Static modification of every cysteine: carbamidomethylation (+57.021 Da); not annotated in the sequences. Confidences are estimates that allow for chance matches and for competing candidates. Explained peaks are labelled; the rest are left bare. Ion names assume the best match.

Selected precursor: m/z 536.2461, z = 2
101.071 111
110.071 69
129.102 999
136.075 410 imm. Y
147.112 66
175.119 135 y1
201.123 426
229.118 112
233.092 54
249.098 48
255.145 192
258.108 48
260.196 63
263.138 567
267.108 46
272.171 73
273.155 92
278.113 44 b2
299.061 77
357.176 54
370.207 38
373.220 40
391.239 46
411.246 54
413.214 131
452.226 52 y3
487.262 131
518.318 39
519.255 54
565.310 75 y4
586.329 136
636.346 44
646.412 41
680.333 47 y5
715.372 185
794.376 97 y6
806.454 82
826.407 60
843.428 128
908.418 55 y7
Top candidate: YNNDLNYR
Estimated confidence: 99%
PTMs: none
Explained intensity: 18%
Order not fixed by the main ion series: N6-Y7

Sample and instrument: Source species: Arabidopsis thaliana. The sample: material: anthers; time: flower stage 12-15; genotype: QQS overexpression (35S:QQS-GFP); extract: anti-GFP immunoprecipitation. Protease for the digest: trypsin. Instrument: LTQ (fragmentation by HCD).